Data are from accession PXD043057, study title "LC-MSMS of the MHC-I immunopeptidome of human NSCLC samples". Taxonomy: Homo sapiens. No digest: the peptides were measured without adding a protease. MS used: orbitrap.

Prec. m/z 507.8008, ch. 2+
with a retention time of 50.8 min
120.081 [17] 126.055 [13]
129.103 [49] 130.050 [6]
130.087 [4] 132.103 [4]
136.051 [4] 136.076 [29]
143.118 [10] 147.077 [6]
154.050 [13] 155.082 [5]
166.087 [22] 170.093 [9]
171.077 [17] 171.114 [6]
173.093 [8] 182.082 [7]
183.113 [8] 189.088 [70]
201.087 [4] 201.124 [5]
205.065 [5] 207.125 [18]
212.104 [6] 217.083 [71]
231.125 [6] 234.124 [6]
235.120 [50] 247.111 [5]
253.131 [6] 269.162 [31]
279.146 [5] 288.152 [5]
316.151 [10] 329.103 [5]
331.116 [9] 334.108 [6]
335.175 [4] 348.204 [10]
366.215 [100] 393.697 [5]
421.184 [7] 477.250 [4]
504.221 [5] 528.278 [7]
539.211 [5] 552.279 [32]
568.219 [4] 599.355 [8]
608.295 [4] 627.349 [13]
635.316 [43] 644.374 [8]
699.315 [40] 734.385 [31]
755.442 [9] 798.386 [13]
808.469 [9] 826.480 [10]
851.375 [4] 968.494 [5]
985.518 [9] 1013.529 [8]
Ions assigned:
171.114  y2-H2O
528.278  b4
599.355  a5
627.349  b5
755.442  b6
808.469  b7-H2O
826.480  b7
Leading candidate: ELERVKALG (35%); REEIVKAGL (25%); none of these (40%)
Another sequence also explains some of the peaks.
Measured neutral mass: 1013.587 Da